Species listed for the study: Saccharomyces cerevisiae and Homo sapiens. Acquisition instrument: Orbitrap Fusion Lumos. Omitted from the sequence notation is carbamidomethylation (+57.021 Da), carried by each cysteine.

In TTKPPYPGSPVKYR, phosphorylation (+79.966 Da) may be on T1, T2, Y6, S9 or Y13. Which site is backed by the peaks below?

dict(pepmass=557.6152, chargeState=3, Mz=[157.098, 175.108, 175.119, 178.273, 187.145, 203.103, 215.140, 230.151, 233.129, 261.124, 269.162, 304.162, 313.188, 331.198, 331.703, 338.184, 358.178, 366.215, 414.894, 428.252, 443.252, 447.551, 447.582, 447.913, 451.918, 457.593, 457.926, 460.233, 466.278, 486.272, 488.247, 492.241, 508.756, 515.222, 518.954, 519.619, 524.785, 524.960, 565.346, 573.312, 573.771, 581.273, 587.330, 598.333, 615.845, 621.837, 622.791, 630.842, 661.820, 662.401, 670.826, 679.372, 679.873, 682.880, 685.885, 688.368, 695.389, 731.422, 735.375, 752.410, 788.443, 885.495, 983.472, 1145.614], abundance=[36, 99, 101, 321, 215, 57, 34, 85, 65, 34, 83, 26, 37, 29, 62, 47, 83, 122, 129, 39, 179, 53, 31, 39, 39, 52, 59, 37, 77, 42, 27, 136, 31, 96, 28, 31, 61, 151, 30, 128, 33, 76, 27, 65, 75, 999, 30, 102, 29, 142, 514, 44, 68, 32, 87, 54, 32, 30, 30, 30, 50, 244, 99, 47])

When tested against y(8)²⁺ at 492.241, b(6) at 688.368 and y(8) at 983.472, the placement at S9 holds and the placement at Y6 does not. The modification must be on S9, not on Y13, to fit y(5)²⁺ at 331.703, y(3) at 466.278 and y(5) at 662.401. The evidence from y(8)²⁺ at 492.241, y(11)²⁺ at 670.826 and y(8) at 983.472 fits S9 and not T2. The modified residue is S9: TTKPPYPGS[+79.9663]PVKYR.

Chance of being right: 0.99
Assignments:
m/z 157.098: b(3)-H2O²⁺
m/z 175.108: a(2)
m/z 175.119: y(1)
m/z 203.103: b(2)
m/z 230.151: int TK
m/z 233.129: int PY-CO
m/z 261.124: int PY
m/z 313.188: b(3)-H2O
m/z 331.198: b(3)
m/z 331.703: y(5)²⁺
m/z 338.184: y(2)
m/z 358.178: int PPY
m/z 366.215: y(6)-H3PO4²⁺
m/z 428.252: b(4)
m/z 443.252: y(8)-H3PO4²⁺
m/z 447.551: y(11)³⁺
m/z 466.278: y(3)
m/z 486.272: int KPPY
m/z 492.241: y(8)²⁺
m/z 524.785: y(9)-H3PO4²⁺
m/z 524.960: prec-H3PO4³⁺
m/z 565.346: y(4)
m/z 573.312: y(10)-H3PO4²⁺
m/z 573.771: y(9)²⁺
m/z 621.837: y(11)-H3PO4²⁺
m/z 661.820: y(11)-H2O²⁺
m/z 662.401: y(5)
m/z 670.826: y(11)²⁺
m/z 685.885: y(12)-H3PO4²⁺
m/z 688.368: b(6)
m/z 731.422: y(6)-H3PO4
m/z 788.443: y(7)-H3PO4
m/z 885.495: y(8)-H3PO4
m/z 983.472: y(8)
m/z 1145.614: y(10)-H3PO4